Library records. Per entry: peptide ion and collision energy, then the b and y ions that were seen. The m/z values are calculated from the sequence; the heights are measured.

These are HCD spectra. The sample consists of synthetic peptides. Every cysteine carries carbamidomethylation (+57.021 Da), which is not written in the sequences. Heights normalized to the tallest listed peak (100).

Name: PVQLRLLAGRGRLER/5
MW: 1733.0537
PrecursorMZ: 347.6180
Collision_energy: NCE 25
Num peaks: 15
175.119 26 y1
197.128 35 b2
297.690 22 b5(2+)
304.162 4 y2
305.514 17 y8(3+)
315.688 17 y5(2+)
325.187 17 b3
343.209 52 y9(3+)
354.232 35 b6(2+)
380.904 96 y10(3+)
422.249 4 y7(2+)
432.937 9 y11(3+)
457.768 13 y8(2+)
470.632 74 y12(3+)
513.318 100 y13(3+)

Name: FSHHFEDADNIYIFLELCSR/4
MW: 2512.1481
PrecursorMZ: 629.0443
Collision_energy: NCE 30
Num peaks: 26
175.119 9 y1
235.108 2 b2
262.151 5 y2
422.182 21 y3
450.685 2 b7(2+)
462.734 4 y7(2+)
486.204 2 b8(2+)
509.226 1 b4
535.266 33 y4
543.717 14 b9(2+)
600.739 100 b10(2+)
657.281 79 b11(2+)
664.308 61 y5
738.813 45 b12(2+)
777.392 43 y6
785.337 2 b6
795.355 15 b13(2+)
868.889 8 b14(2+)
900.363 2 b7
924.461 54 y7
971.401 2 b8
1037.545 19 y8
1086.427 6 b9
1200.470 17 b10
1313.555 6 b11
1476.618 2 b12

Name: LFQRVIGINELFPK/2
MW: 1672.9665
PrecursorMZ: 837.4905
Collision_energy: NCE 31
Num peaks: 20
147.113 12 y1
244.166 100 y2
261.160 2 b2
391.234 22 y3
504.318 4 y4
521.314 4 b9(2+)
545.319 3 b4
585.835 23 b10(2+)
642.377 1 b11(2+)
644.388 4 b5
715.911 3 b12(2+)
747.404 3 y6
757.472 12 b6
814.493 3 b7
917.509 5 y8
927.577 9 b8
1041.620 4 b9
1170.663 28 b10
1283.747 24 b11
1430.815 59 b12

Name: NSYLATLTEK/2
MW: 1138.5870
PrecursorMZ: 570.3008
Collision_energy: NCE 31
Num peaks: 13
147.113 7 y1
202.082 39 b2
276.155 7 y2
365.146 48 b3
377.203 26 y3
388.232 2 y7(2+)
478.230 3 b4
490.287 15 y4
591.335 31 y5
662.372 97 y6
775.456 100 y7
938.519 66 y8
1025.551 11 y9

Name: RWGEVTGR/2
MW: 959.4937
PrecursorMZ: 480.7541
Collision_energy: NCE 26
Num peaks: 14
175.119 38 y1
232.140 5 y2
333.188 5 y3
343.188 6 b2
365.188 11 b6(2+)
400.209 2 b3
402.704 1 y7(2+)
432.257 42 y4
529.252 44 b4
618.321 29 y6
628.320 36 b5
729.368 32 b6
786.389 39 b7
804.400 100 y7

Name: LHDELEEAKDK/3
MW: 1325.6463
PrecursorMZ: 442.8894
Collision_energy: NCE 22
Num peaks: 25
147.113 12 y1
231.140 20 y4(2+)
251.150 43 b2
262.140 6 y2
295.661 11 y5(2+)
304.656 2 b5(2+)
360.182 5 y6(2+)
366.177 4 b3
369.177 8 b6(2+)
390.235 8 y3
416.724 11 y7(2+)
433.698 3 b7(2+)
461.272 27 y4
481.245 5 y8(2+)
495.220 31 b4
538.759 100 y9(2+)
590.314 39 y5
590.778 32 b10(2+)
607.288 49 y10(2+)
608.304 40 b5
719.357 16 y6
737.346 19 b6
832.441 4 y7
866.389 9 b7
937.426 2 b8

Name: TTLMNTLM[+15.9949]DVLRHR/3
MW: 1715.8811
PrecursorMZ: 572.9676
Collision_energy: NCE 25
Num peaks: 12
175.119 2 y1
203.103 26 b2
316.187 7 b3
340.719 1 y5(2+)
447.227 2 b4
471.751 2 y7(2+)
528.293 6 y8(2+)
578.816 11 y9(2+)
635.838 53 y10(2+)
701.358 74 y11(2+)
757.900 100 y12(2+)
808.424 8 y13(2+)

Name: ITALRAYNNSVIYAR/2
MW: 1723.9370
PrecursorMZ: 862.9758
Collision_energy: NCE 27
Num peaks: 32
175.119 100 y1
215.139 13 b2
246.156 23 y2
286.176 20 b3
399.260 10 b4
409.219 33 y3
509.277 7 b9(2+)
522.303 20 y4
552.793 20 b10(2+)
555.361 37 b5
602.328 20 b11(2+)
621.372 7 y5
626.398 10 b6
658.870 17 b12(2+)
663.849 7 y11(2+)
708.404 17 y6
720.391 7 y12(2+)
755.910 13 y13(2+)
775.920 3 b14(2+)
789.462 7 b7
806.434 7 y14(2+)
822.447 20 y7
903.505 7 b8
936.490 30 y8
1017.548 7 b9
1099.553 37 y9
1104.580 10 b10
1170.590 63 y10
1203.648 37 b11
1316.732 47 b12
1479.795 10 b13
1550.833 37 b14

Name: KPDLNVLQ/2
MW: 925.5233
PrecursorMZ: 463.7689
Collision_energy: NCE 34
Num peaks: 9
147.076 100 y1
226.155 4 b2
260.160 18 y2
284.658 2 b5(2+)
341.182 3 b3
454.266 7 b4
568.309 30 b5
667.377 76 b6
780.461 24 b7

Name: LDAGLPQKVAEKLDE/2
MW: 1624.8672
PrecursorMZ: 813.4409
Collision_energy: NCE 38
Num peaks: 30
148.060 12 y1
229.118 96 b2
263.087 24 y2
300.155 29 b3
357.177 100 b4
376.171 5 y3
466.258 1 y8(2+)
470.261 12 b5
504.266 32 y4
530.288 2 y9(2+)
561.811 2 b11(2+)
567.314 2 b6
578.814 19 y10(2+)
625.859 1 b12(2+)
633.309 13 y5
635.356 7 y11(2+)
682.401 1 b13(2+)
695.372 3 b7
699.385 3 y13(2+)
704.346 24 y6
803.415 11 y7
823.467 4 b8
922.536 9 b9
931.509 18 y8
993.573 5 b10
1059.568 3 y9
1122.615 5 b11
1156.621 33 y10
1250.710 2 b12
1326.726 1 y12

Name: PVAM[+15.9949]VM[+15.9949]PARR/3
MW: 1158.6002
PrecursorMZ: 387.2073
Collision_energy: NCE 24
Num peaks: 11
175.119 4 y1
197.128 21 b2
250.159 1 y4(2+)
268.166 4 b3
323.676 1 y5(2+)
373.211 5 y6(2+)
446.728 7 y7(2+)
482.247 100 y8(2+)
499.310 9 y4
514.269 4 b5
531.781 50 y9(2+)

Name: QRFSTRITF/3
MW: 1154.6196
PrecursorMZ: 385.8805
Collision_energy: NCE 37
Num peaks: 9
166.086 100 y1
267.134 13 y2
285.167 17 b2
388.712 65 b6(2+)
445.254 10 b7(2+)
536.319 15 y4
620.315 20 b5
637.367 23 y5
724.399 16 y6

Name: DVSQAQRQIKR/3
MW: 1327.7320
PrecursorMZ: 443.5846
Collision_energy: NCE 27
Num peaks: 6
175.119 2 y1
215.103 6 b2
414.762 2 y6(2+)
450.280 6 y7(2+)
514.310 7 y8(2+)
557.826 100 y9(2+)